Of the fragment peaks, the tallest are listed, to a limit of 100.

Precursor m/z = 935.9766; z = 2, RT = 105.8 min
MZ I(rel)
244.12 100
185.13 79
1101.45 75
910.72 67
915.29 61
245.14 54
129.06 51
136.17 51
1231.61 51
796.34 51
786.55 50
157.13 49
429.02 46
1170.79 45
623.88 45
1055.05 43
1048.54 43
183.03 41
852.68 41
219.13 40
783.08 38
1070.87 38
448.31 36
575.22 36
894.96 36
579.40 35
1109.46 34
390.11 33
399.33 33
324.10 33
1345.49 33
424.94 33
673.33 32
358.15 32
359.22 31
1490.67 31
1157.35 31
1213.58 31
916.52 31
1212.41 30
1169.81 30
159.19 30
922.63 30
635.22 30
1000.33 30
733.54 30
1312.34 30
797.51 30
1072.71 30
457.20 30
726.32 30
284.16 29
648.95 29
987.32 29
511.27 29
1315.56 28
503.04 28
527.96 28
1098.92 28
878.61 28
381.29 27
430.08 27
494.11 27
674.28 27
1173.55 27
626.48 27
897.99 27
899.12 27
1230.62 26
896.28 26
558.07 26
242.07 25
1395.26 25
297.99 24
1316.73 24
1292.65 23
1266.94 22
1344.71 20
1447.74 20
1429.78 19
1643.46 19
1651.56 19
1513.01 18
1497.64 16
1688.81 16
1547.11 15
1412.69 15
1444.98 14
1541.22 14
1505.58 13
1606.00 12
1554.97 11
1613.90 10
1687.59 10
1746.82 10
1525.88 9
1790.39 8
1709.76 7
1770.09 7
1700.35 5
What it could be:
1. ALVDELEWEISQVDPK - 0.99
Mods: none
Formula: C84H131N19O29
Calculated mass: 1869.9360 Da
Share of listed intensity explained: 21%
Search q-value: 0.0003
Order not shown by the fragments: A1-L2, E5-L6, S11-D14, P15-K16
Marked peaks: 129.06: y1-H2O, 157.13: a2, 159.19: imm W, 185.13: b2, 244.12: y2, 284.16: b3, 381.29: b4-H2O, 399.33: b4, 673.33: y6, 786.55: y7, 915.29: y8, 1101.45: y9, 1230.62: y10

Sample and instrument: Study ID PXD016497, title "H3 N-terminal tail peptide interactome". Source organism: Xenopus laevis. Sample conditions: material: egg extract; extract: biotinylated H3.3 N-terminal tail peptide pull-down, streptavidin beads. The protease used was trypsin. Instrument: Orbitrap Fusion; fragmentation: HCD. Fragment m/z values are accurate only to about 0.5.